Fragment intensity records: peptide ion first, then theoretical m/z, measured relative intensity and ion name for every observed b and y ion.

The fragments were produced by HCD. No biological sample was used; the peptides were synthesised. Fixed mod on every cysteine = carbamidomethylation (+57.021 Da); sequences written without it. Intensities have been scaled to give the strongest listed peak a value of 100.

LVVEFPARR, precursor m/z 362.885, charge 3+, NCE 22
175.119 = 1 <y1+>; 213.160 = 7 <b2+>; 250.159 = 2 <y4++>; 323.693 = 10 <y5++>; 388.214 = 7 <y6++>; 437.748 = 100 <y7++>; 487.283 = 27 <y8++>; 499.310 = 2 <y4+>

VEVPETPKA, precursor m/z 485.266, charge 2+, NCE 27
229.118 = 98 <b2+>; 315.203 = 11 <y3+>; 321.676 = 16 <y6++>; 328.187 = 16 <b3+>; 371.211 = 13 <y7++>; 416.250 = 4 <y4+>; 545.293 = 2 <y5+>; 642.346 = 100 <y6+>; 741.414 = 46 <y7+>; 870.457 = 11 <y8+>

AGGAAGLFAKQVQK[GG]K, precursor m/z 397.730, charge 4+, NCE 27
129.066 = 37 <b2+>; 147.113 = 12 <y1+>; 186.087 = 37 <b3+>; 257.124 = 16 <b4+>; 328.162 = 4 <b5+>; 364.217 = 7 <y8+++>; 385.183 = 28 <b6+>; 389.251 = 19 <y2+>; 401.912 = 2 <y9+++>; 436.769 = 26 <y6++>;
472.288 = 58 <y7++>; 498.267 = 8 <b7+>; 517.309 = 44 <y3+>; 545.822 = 100 <y8++>; 602.364 = 32 <y9++>; 616.378 = 19 <y4+>; 630.875 = 87 <y10++>; 666.393 = 68 <y11++>; 701.912 = 27 <y12++>; 730.423 = 10 <y13++>;
744.436 = 29 <y5+>; 872.531 = 15 <y6+>; 943.568 = 14 <y7+>; 1090.637 = 5 <y8+>

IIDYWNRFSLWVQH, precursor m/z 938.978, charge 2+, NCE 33
156.077 = 100 <y1+>; 284.135 = 12 <y2+>; 383.204 = 10 <y3+>; 505.266 = 2 <b4+>; 569.283 = 6 <y4+>; 598.298 = 2 <b9++>; 747.880 = 1 <b11++>; 797.414 = 2 <b12++>; 961.489 = 3 <b7+>; 1108.557 = 2 <b8+>;
1186.612 = 2 <y9+>; 1195.589 = 8 <b9+>; 1308.674 = 15 <b10+>; 1494.753 = 12 <b11+>; 1593.821 = 10 <b12+>; 1721.880 = 8 <b13+>

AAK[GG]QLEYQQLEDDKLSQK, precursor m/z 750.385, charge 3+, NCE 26
143.081 = 12 <b2+>; 147.113 = 12 <y1+>; 275.171 = 6 <y2+>; 302.195 = 4 <y5++>; 359.708 = 6 <y6++>; 362.203 = 20 <y3+>; 378.206 = 2 <b6++>; 385.219 = 94 <b3+>; 417.222 = 5 <y7++>; 459.738 = 4 <b7++>;
475.287 = 11 <y4+>; 481.743 = 7 <y8++>; 513.278 = 21 <b4+>; 523.767 = 9 <b8++>; 538.285 = 15 <y9++>; 587.796 = 10 <b9++>; 602.314 = 12 <y10++>; 603.382 = 10 <y5+>; 626.362 = 17 <b5+>; 644.338 = 5 <b10++>;
666.344 = 12 <y11++>; 708.859 = 2 <b11++>; 718.409 = 14 <y6+>; 747.875 = 43 <y12++>; 755.405 = 23 <b6+>; 812.397 = 57 <y13++>; 833.436 = 27 <y7+>; 868.939 = 91 <y14++>; 887.934 = 1 <b14++>; 918.468 = 12 <b7+>;
932.968 = 100 <y15++>; 944.476 = 11 <b15++>; 962.479 = 54 <y8+>; 987.992 = 2 <b16++>; 1046.526 = 11 <b8+>; 1052.021 = 5 <b17++>; 1054.037 = 28 <y16++>; 1075.563 = 35 <y9+>; 1174.585 = 6 <b9+>; 1203.622 = 16 <y10+>;
1331.680 = 2 <y11+>

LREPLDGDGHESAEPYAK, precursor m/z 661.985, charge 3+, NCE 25
147.113 = 17 <y1+>; 478.266 = 33 <y4+>; 544.754 = 50 <y10++>; 545.767 = 33 <b10++>; 610.289 = 67 <b11++>; 630.778 = 50 <y12++>; 653.805 = 17 <b12++>; 724.399 = 33 <b6+>; 753.845 = 100 <b14++>; 765.378 = 33 <y7+>;
883.903 = 17 <b16++>; 894.420 = 50 <y8+>; 896.447 = 50 <b8+>; 919.421 = 33 <b17++>

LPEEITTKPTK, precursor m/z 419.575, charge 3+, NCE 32
147.113 = 26 <y1+>; 173.110 = 3 <y3++>; 211.144 = 6 <b2+>; 237.158 = 1 <y4++>; 248.160 = 16 <y2+>; 287.682 = 2 <y5++>; 338.205 = 9 <y6++>; 340.187 = 2 <b3+>; 345.213 = 100 <y3+>; 394.747 = 6 <y7++>;
459.269 = 8 <y8++>; 469.229 = 30 <b4+>; 473.308 = 19 <y4+>; 523.790 = 17 <y9++>; 572.316 = 53 <y10++>; 574.356 = 25 <y5+>; 582.313 = 2 <b5+>; 675.404 = 56 <y6+>; 788.488 = 26 <y7+>; 917.530 = 30 <y8+>;
1046.573 = 21 <y9+>

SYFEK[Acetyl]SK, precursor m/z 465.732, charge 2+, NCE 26
147.113 = 2 <y1+>; 234.145 = 3 <y2+>; 251.103 = 20 <b2+>; 340.684 = 7 <y5++>; 398.171 = 1 <b3+>; 404.250 = 12 <y3+>; 422.216 = 4 <y6++>; 533.293 = 20 <y4+>; 680.361 = 100 <y5+>; 843.425 = 2 <y6+>

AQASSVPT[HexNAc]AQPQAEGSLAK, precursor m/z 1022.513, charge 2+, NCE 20
147.113 = 2 <y1+>; 200.103 = 3 <b2+>; 218.150 = 2 <y2+>; 271.140 = 3 <b3+>; 331.234 = 2 <y3+>; 358.172 = 5 <b4+>; 445.204 = 5 <b5+>; 475.287 = 5 <y5+>; 544.273 = 100 <b6+>; 604.330 = 3 <y6+>;
675.367 = 2 <y7+>; 750.881 = 4 <y13++>; 800.415 = 2 <y14++>; 887.447 = 2 <y16++>; 900.479 = 33 <y9+>; 922.965 = 3 <y17++>; 1028.537 = 13 <y10+>; 1099.574 = 4 <y11+>; 1144.548 = 2 <b10+>; 1500.754 = 53 <y13+>

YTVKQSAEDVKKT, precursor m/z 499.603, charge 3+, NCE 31
120.066 = 32 <y1+>; 238.166 = 32 <y4++>; 248.160 = 38 <y2+>; 265.118 = 47 <b2+>; 295.679 = 19 <y5++>; 354.190 = 11 <b6++>; 360.200 = 11 <y6++>; 364.187 = 4 <b3+>; 376.255 = 28 <y3+>; 389.708 = 4 <b7++>;
395.719 = 6 <y7++>; 439.235 = 11 <y8++>; 475.324 = 21 <y4+>; 492.282 = 6 <b4+>; 503.264 = 8 <y9++>; 511.743 = 6 <b9++>; 567.312 = 55 <y10++>; 590.351 = 40 <y5+>; 616.846 = 100 <y11++>; 620.340 = 11 <b5+>;
667.370 = 96 <y12++>; 689.372 = 25 <b12++>; 707.372 = 23 <b6+>; 719.393 = 38 <y6+>; 778.409 = 15 <b7+>; 790.430 = 9 <y7+>; 877.463 = 17 <y8+>; 1005.521 = 15 <y9+>; 1022.479 = 13 <b9+>